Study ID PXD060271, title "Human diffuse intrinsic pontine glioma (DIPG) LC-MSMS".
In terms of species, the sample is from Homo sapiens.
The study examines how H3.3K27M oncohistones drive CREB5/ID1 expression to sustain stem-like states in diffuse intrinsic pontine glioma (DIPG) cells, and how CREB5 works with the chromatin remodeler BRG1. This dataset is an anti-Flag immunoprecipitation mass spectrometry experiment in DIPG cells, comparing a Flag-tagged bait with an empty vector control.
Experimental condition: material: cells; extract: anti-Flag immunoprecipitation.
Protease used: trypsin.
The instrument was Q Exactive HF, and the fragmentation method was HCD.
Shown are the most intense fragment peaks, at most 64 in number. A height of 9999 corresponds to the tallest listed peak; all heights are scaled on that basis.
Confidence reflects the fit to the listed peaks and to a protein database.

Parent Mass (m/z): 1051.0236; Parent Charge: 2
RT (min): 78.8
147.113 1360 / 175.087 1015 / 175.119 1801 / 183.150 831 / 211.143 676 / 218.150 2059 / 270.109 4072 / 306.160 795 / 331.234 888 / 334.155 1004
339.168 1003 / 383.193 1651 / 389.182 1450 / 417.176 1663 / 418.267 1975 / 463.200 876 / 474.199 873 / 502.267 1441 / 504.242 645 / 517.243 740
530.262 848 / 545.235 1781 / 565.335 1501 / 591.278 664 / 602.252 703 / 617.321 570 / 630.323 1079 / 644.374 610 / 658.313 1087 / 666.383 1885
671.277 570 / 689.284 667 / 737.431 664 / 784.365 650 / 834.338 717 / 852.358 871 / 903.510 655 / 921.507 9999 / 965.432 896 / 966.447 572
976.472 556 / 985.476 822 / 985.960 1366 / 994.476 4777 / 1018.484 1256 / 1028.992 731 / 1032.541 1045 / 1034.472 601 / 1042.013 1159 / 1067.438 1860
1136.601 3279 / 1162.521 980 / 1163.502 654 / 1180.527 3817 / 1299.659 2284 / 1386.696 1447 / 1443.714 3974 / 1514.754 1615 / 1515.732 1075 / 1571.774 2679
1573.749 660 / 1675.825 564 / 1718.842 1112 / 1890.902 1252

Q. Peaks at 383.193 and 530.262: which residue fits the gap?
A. Measured gap 147.069 versus residue mass 147.068: a match to phenylalanine (F).

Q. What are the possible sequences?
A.
* IPGDFGAGSYSQPSATFSLAK (confidence 0.99)

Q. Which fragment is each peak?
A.
y1	147.113
y2	218.150
y3	331.234
y4	418.267
y5	565.335
y6	666.383
y9	921.507
y11	1136.601
y12	1299.659
y13	1386.696
y14	1443.714
y15	1514.754
y16	1571.774
y17	1718.842
y19	1890.902
y20 2+	994.476
b2	211.143
b4	383.193
b5	530.262
b10	965.432
b12	1180.527
y10-NH3	1032.541
y20-H2O 2+	985.476
y20-NH3 2+	985.960
b9-H2O	784.365
b12-H2O	1162.521
b12-NH3	1163.502
a2	183.150
a5	502.267
precursor-H2O 2+	1042.013
int. PGD	270.109
int. PGDF	417.176
int. PGDFG	474.199
int. PSATF	504.242
int. PGDFGA	545.235
int. PSATFS	591.278